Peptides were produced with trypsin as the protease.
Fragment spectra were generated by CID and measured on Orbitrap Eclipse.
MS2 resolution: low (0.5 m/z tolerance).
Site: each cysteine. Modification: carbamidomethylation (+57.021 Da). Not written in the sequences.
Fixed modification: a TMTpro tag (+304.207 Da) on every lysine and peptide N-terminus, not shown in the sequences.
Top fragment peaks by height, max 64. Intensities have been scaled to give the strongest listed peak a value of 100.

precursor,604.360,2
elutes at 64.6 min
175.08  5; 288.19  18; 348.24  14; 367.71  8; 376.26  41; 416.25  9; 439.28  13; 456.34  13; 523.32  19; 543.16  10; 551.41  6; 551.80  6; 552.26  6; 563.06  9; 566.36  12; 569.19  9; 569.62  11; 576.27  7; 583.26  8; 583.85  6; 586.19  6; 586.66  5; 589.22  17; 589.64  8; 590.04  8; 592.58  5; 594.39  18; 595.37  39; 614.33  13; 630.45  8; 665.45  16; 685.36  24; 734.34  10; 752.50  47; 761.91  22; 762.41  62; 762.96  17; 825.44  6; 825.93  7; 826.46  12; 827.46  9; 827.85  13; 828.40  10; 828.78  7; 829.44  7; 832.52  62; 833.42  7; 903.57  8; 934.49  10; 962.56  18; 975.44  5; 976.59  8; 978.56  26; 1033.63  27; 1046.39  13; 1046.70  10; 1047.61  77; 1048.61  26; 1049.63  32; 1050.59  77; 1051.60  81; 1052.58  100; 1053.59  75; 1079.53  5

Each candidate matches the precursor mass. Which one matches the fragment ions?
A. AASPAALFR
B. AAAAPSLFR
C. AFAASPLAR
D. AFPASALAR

AFAASPLAR, option C.

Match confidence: 99%
Peak labels: 175.08 y1+ +R | 456.34 y4+ +PLA | 614.33 y6+ +AS | 685.36 y7+ +A | 832.52 y8+ +F | 376.26 b1+ +A | 523.32 b2+ +F | 594.39 b3+ +A | 665.45 b4+ +A | 752.50 b5+ +S | 962.56 b7+ +PL | 1033.63 b8+ +A | 439.28 y4-NH3+ | 576.27 b3-H2O+ | 348.24 a1+ | 566.36 a3+ | 595.37 parent-H2O++ | 833.42 y8+ M+1